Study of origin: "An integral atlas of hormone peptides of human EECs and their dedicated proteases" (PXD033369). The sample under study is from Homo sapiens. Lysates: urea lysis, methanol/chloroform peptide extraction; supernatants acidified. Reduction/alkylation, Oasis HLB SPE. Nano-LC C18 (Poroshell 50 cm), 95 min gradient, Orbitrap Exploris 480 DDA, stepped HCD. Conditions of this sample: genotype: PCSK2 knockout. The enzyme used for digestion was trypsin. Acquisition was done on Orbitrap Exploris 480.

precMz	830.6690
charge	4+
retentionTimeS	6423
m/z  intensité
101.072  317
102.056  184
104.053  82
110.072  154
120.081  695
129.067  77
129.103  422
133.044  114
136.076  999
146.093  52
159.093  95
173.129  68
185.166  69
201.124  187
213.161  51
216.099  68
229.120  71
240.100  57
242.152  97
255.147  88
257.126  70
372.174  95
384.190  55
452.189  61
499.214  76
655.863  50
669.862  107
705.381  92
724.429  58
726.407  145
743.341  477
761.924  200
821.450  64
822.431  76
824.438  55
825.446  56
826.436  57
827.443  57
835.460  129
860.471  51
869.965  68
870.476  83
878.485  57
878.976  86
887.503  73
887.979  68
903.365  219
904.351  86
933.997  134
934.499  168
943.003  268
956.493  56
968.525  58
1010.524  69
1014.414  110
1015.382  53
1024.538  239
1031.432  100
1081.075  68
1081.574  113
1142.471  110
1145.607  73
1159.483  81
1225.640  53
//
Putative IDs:
1) DLGEEHFKGLVLIAFSQYLQQC(+57.02)PFDEHV	confident, 99%
Elemental formula: C152H223N37O45S; Calculated mass: 3318.6019 Da; Matched intensity: 75%; Bond coverage: 16 of 27; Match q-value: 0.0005; Protein: Albumin (ALB, P02769); Protein's organism: Bos taurus; Precursor neutral mass: 3318.647 Da; Peptide ends: one end was not made by the enzyme; Order taken from the database: D1-L2, G3-V11, P23-F24, H27-V28
Labelled peaks: 255.147 is y2 | 384.190 is y3 | 499.214 is y4 | 743.341 is y6 | 372.174 is y6²⁺ | 903.365 is y7 | 452.189 is y7²⁺ | 1031.432 is y8 | 1159.483 is y9 | 229.120 is b2 | 1225.640 is b11 | 669.862 is b12²⁺ | 726.407 is b13²⁺ | 761.924 is b14²⁺ | 835.460 is b15²⁺ | 878.976 is b16²⁺ | 943.003 is b17²⁺ | 1024.538 is b18²⁺ | 1081.075 is b19²⁺ | 1014.414 is y8-NH3 | 1142.471 is y9-NH3 | 869.965 is b16-H2O²⁺ | 933.997 is b17-H2O²⁺ | 934.499 is b17-NH3²⁺ | 201.124 is a2 | 185.166 is internal-LV-CO | 213.161 is internal-LV | 216.099 is internal-SQ | 242.152 is internal-LQ | 257.126 is internal-QQ | 101.072 is imm(Q) | 102.056 is imm(E) | 110.072 is imm(H) | 120.081 is imm(F) | 133.044 is imm(C(cam)) | 136.076 is imm(Y) | 1081.574 is b19²⁺ isotope